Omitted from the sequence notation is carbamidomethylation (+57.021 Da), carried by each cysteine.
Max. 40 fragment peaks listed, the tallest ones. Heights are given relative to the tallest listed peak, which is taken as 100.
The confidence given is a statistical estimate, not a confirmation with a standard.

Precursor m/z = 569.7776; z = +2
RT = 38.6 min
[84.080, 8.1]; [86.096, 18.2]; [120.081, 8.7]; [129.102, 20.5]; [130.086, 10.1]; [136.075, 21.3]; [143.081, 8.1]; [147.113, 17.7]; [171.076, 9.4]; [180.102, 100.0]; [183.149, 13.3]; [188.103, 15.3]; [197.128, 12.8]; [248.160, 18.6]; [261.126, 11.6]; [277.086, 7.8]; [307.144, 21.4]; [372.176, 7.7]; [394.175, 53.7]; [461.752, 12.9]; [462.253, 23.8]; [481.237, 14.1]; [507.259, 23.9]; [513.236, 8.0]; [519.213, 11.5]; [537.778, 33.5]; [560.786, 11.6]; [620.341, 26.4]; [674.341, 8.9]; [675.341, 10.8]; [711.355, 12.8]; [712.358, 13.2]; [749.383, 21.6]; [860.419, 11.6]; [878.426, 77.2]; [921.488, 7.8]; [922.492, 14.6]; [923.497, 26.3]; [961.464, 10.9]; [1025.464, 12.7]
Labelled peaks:
147.113: y1
307.144: y2
394.175: y3
507.259: y4
620.341: y5
749.383: y6
878.426: y7
1025.464: y8
513.236: y8(2+)
261.126: b2
519.213: b4
129.102: y1-H2O
130.086: y1-NH3
860.419: y7-H2O
961.464: y8-CH4SO
481.237: y8-CH4SO(2+)
197.128: b2-CH4SO
537.778: parent-CH4SO(2+)
277.086: internal M(+15.99)E
372.176: internal EEL
84.080: imm K-NH3
86.096: imm L/I
Suggested sequence: LM(+15.99)EELISCK - 99%
Chemical formula: C47H83N11O17S2 | Calculated mass: 1137.5410 Da | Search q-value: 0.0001 | Protein match: SRP54-type proteins GTP-binding domain-containing protein (KIW84_045153, A0A9D5ARC7) | Observed mass: 1137.541 Da

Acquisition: The biological material was derived from Lathyrus oleraceus. Peptides were produced with trypsin as the protease. For these measurements the instrument was Orbitrap Eclipse.